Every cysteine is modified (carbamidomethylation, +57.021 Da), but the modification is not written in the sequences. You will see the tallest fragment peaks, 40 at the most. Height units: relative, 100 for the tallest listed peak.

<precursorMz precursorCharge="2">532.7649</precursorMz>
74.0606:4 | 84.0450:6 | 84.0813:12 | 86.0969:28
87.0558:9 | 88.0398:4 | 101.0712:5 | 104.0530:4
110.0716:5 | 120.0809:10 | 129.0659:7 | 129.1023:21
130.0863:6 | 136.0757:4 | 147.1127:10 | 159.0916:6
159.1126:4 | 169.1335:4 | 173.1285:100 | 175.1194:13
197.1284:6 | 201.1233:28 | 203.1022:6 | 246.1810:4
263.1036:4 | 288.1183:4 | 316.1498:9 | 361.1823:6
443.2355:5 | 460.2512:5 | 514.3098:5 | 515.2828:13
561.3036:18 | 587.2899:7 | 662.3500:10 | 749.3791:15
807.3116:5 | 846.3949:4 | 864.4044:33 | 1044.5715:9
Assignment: SLDSTTVADR
Reliability: almost certain
Other candidates: -
Mods: none; Calculated monoisotopic mass: 1063.5146 Da; Error: +0.6 ppm; Precursor neutral mass: 1063.515 Da; Residues the ladder does not order: S1-L2, A8-D9
Interpreted peaks: 74.0606 -> immonium T | 86.0969 -> immonium L/I | 88.0398 -> immonium D | 173.1285 -> a2 | 175.1194 -> y1 | 201.1233 -> b2 | 203.1022 -> internal TT | 316.1498 -> b3 | 361.1823 -> y3 | 460.2512 -> y4 | 561.3036 -> y5 | 662.3500 -> y6 | 749.3791 -> y7 | 846.3949 -> y8-H2O | 864.4044 -> y8

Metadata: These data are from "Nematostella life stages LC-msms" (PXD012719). The sample material stems from Nematostella vectensis. The digest was prepared with trypsin. Instrument used: Q Exactive. Charge deconvolution was applied to those fragments whose charge was readable.